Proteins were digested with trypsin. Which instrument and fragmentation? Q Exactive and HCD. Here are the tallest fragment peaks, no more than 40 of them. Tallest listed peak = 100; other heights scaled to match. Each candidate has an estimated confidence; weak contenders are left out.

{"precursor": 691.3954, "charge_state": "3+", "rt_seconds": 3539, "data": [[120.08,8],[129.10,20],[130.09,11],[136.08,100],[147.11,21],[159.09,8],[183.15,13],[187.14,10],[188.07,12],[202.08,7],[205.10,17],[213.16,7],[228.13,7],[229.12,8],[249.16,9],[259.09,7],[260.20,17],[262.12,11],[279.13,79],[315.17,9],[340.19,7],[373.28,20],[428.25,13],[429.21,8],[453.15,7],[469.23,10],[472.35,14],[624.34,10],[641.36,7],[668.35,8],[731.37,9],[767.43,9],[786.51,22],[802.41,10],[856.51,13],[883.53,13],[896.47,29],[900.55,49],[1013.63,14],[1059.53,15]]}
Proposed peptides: {"LDKAPIEEYLNSNIVLLK": "near certain, 99%"}
Calculated monoisotopic mass: 2071.1565 Da
Bond coverage: 11 of 17
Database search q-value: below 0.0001
Peak labels: 136.08 [imm(Y)], 900.55 [y8], 896.47 [b8], 786.51 [y7], 147.11 [y1], 373.28 [y3], 129.10 [y1-H2O], 260.20 [y2], 1059.53 [b9], 1013.63 [y9], 472.35 [y4], 883.53 [y8-NH3], 428.25 [b4], 130.09 [y1-NH3], 187.14 [y3²⁺], 469.23 [internal PIEE], 315.17 [internal DKA], 767.43 [b7], 429.21 [internal LNSN], 229.12 [b2], 340.19 [b3-NH3], 202.08 [internal NS], 213.16 [internal IV], 259.09 [internal EE], 228.13 [internal LN]